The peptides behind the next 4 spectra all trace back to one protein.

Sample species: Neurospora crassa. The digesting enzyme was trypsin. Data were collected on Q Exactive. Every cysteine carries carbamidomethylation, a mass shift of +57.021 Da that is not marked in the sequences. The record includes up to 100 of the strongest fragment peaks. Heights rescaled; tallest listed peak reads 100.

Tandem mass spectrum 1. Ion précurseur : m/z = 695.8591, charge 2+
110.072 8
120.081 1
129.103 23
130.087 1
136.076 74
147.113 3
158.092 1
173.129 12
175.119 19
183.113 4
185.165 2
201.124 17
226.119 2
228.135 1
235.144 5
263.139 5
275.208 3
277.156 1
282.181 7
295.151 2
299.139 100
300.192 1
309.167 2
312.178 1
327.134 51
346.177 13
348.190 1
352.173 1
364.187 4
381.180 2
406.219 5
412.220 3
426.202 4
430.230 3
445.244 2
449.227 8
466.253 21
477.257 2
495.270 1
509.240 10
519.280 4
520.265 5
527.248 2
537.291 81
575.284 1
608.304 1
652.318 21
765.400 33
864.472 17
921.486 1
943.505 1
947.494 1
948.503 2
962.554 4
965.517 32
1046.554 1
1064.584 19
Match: YYVTVIDAPGHR
How sure: 99%
Identified fragments: a2 = 299.139; y5 = 537.291; Y immonium = 136.076; b2 = 327.134; y7 = 765.400; y9 = 965.517; y6 = 652.318; y4 = 466.253; y10 = 1064.584; y1 = 175.119; y8 = 864.472; int. VT = 201.124; int. YVT-H2O = 346.177; int. VT-CO = 173.129; b4-H2O = 509.240; y4-NH3 = 449.227; H immonium = 110.072; int. VTV-H2O = 282.181; y5-NH3 = 520.265; int. YV = 263.139; int. YV-CO = 235.144; int. YVT = 364.187; int. VT-H2O = 183.113; b3 = 426.202; int. APG = 226.119; b4 = 527.248; y2-NH3 = 295.151; int. VTV = 300.192; y3-NH3 = 352.173; y2 = 312.178; y1-NH3 = 158.092; b5-H2O = 608.304

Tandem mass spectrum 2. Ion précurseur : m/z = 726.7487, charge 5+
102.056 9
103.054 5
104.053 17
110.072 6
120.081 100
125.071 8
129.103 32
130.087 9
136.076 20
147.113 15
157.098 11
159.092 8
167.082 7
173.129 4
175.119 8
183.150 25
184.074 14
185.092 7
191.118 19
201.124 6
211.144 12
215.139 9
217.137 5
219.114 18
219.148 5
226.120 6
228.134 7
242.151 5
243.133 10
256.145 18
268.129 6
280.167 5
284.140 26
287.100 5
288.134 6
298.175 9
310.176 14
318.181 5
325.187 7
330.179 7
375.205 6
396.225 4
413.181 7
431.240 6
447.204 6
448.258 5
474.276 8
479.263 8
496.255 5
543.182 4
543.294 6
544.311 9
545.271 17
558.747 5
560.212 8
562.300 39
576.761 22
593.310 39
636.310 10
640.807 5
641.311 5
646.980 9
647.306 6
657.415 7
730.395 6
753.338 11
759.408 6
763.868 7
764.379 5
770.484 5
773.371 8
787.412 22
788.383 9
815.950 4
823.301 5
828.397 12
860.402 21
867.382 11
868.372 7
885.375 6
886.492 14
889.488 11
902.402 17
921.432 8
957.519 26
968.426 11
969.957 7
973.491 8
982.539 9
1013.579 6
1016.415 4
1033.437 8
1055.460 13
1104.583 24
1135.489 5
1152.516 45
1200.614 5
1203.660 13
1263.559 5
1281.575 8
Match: KVGYNPAGVAFVPISGFNGDNMLEPSTNCPWYK
How sure: 99%
Identified fragments: F immonium = 120.081; y9 = 1152.516; y4 = 593.310; b5 = 562.300; y1-H2O = 129.103; int. PW = 284.140; b10 = 957.519; b11 = 1104.583; y9++ = 576.761; b8 = 787.412; Y immonium = 136.076; int. AF-CO = 191.118; int. PW-CO = 256.145; int. AF = 219.114; M immonium = 104.053; b5-NH3 = 545.271; y1 = 147.113; y2 = 310.176; b9 = 886.492; y8 = 1055.460; b12 = 1203.660; b2-NH3 = 211.144; int. VG = 157.098; y6 = 867.382; y5 = 753.338; y7 = 968.426; int. LE = 243.133; int. LE-CO = 215.139; int. PIS = 298.175; E immonium = 102.056; y1-NH3 = 130.087; W immonium = 159.092; y10 = 1281.575; b10++ = 479.263; int. PSTNC = 560.212; int. PS = 185.092; int. AGV = 228.134; int. PAGV = 325.187; b6++ = 330.179; int. PS-H2O = 167.082; int. PWY = 447.204; int. GVAF = 375.205; b7 = 730.395; int. PAGVAF = 543.294; int. PAG = 226.120; int. IS = 201.124; int. VAF = 318.181; y9-NH3 = 1135.489; y22++ = 1263.559; b4 = 448.258; int. PIS-H2O = 280.167; y3 = 496.255; int. NGD = 287.100; int. PAGVA = 396.225; int. IS-CO = 173.129

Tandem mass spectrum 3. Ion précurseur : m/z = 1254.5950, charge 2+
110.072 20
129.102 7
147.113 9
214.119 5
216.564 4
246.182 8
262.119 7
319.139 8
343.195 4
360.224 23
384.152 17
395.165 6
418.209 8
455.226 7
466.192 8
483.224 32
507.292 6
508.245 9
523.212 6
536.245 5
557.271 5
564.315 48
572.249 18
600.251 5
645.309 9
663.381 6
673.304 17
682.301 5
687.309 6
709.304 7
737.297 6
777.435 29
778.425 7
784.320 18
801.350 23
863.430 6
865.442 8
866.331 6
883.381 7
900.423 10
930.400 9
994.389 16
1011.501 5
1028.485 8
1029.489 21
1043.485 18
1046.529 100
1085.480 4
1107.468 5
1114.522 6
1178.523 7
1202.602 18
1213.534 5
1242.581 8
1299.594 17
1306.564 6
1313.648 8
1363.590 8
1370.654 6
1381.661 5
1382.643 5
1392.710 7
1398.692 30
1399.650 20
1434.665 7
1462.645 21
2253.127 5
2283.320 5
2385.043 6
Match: SVEM[+15.9949]HHEQLAQGVPGDNVGFNVK
How sure: 99%
Identified fragments: y10 = 1046.529; y5 = 564.315; y7 = 777.435; y3 = 360.224; y10-NH3 = 1029.489; H immonium = 110.072; b9-CH4SO = 1043.485; a5 = 572.249; y12 = 1202.602; b12-H2O++ = 673.304; int. PGDN = 384.152; b8 = 994.389; b8-CH4SO = 930.400; y1 = 147.113; int. NVGF = 418.209; b11-CH4SO = 1242.581; b12 = 1363.590; int. GFN = 319.139; y2 = 246.182; y13-NH3 = 1313.648; y1-H2O = 129.102; b10 = 1178.523; a6 = 709.304; int. FN = 262.119; y6 = 663.381; b10-CH4SO = 1114.522; b7 = 866.331; y4 = 507.292; int. HEQ = 395.165; b11 = 1306.564; b6 = 737.297; b5 = 600.251; b9 = 1107.468; int. NV = 214.119; b5-CH4SO = 536.245; b12++ = 682.301; y3-NH3 = 343.195

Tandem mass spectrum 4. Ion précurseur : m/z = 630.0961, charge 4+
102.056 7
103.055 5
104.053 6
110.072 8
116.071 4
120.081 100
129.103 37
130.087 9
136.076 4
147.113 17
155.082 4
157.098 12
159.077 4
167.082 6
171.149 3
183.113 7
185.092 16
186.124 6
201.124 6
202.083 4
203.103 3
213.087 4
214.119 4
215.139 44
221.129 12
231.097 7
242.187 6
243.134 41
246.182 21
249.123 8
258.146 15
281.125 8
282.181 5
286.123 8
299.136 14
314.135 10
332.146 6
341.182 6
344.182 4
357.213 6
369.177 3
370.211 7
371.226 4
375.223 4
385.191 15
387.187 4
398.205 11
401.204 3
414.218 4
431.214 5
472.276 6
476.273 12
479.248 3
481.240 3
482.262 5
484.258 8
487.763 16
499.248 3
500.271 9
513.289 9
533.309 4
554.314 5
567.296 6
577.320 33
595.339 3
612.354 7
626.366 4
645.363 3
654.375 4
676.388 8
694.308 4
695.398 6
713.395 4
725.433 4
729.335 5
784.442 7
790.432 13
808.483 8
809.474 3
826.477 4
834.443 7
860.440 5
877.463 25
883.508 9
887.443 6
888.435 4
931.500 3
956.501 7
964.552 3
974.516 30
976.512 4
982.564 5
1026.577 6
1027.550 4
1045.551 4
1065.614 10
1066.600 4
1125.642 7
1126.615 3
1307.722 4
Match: IETGVLKPGMVVTFAPSNVTTEVK
How sure: 99%
Identified fragments: F immonium = 120.081; a2 = 215.139; b2 = 243.134; y1-H2O = 129.103; y5 = 577.320; y9 = 974.516; y8 = 877.463; y2 = 246.182; y1 = 147.113; y9++ = 487.763; int. PS = 185.092; int. PGMV = 385.191; int. TGV = 258.146; int. PSN = 299.136; y7 = 790.432; int. GV = 157.098; int. TF-CO = 221.129; y4 = 476.273; int. PSNV = 398.205; int. TTE-H2O = 314.135; b5 = 500.271; y1-NH3 = 130.087; int. TF = 249.123; int. PGMVV = 484.258; y6 = 676.388; int. PSN-H2O = 281.125; int. PGM = 286.123; b11 = 1125.642; int. VT-H2O = 183.113; int. ET = 231.097; y9-H2O = 956.501; E immonium = 102.056; int. TTE = 332.146; int. NV-CO = 186.124; int. PS-H2O = 167.082; M immonium = 104.053; int. VT = 201.124; int. LK = 242.187; y3-H2O = 357.213; b10 = 1026.577; a5 = 472.276; b5-H2O = 482.262; y8-NH3 = 860.440; int. VTTE = 431.214; b11-H2O++ = 554.314; y10-H2O = 1027.550; y3 = 375.223; int. PG = 155.082; y10 = 1045.551; b7++ = 371.226; int. ETGV = 387.187; b13-H2O++ = 654.375; int. NV = 214.119; int. KPGM = 414.218; b3 = 344.182; int. SN = 202.083; int. TG = 159.077; int. ET-H2O = 213.087; int. TT = 203.103; int. PSNVT = 499.248; y9-NH3++ = 479.248; b6-H2O = 595.339; b4 = 401.204

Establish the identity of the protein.
Elongation factor 1-alpha (tef-1, Q01372).

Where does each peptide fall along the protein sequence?
YYVTVIDAPGHR (86-97), KVGYNPAGVAFVPISGFNGDNMLEPSTNCPWYK (179-211), IETGVLKPGMVVTFAPSNVTTEVK (266-289), SVEMHHEQLAQGVPGDNVGFNVK (290-312).

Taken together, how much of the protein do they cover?
92 of 460 residues, which is 20%.